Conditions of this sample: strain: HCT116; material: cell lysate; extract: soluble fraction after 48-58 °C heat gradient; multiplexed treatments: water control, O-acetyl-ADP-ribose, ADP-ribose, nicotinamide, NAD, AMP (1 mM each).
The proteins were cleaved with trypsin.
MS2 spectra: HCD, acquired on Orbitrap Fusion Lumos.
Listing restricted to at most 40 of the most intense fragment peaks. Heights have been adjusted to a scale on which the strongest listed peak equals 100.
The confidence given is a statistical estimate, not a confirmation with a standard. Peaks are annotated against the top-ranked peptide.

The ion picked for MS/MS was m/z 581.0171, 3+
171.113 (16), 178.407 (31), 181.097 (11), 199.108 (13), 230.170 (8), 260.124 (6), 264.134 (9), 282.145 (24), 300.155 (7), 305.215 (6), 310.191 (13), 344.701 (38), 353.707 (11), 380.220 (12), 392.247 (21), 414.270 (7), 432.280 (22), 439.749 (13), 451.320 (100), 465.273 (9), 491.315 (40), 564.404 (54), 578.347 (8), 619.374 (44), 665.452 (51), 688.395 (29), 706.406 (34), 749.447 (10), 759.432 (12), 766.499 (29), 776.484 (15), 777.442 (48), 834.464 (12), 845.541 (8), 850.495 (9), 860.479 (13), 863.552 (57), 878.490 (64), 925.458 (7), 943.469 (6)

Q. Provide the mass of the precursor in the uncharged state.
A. That works out to 1740.029 Da: (m/z − 1.00728) × 3.

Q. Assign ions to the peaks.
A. y1 +K[+304.2071] 451.320; y2 +I 564.404; y3 +T 665.452; y4 +T 766.499; y5 +P 863.552; y5^2+ 432.280; b1 +[+304.2071]-S 392.247; b2 +V 491.315; b3 +Q 619.374; b4 +S 706.406; b5 +A 777.442; b6 +T 878.490; y5-H2O 845.541; b4-H2O 688.395; b5-H2O 759.432; b6-H2O 860.479; a5 749.447; a6 850.495; TP-CO internal 171.113; TP-H2O internal 181.097; TP internal 199.108; SAT internal 260.124; TPT-H2O internal 282.145; TPT internal 300.155; tag ion 305.215

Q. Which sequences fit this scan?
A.
1. [+304.2071]-SVQSATPTTIK[+304.2071] [almost certain]

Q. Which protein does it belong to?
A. GA-binding protein alpha chain (GABPA, Q06546), residues 275 to 285.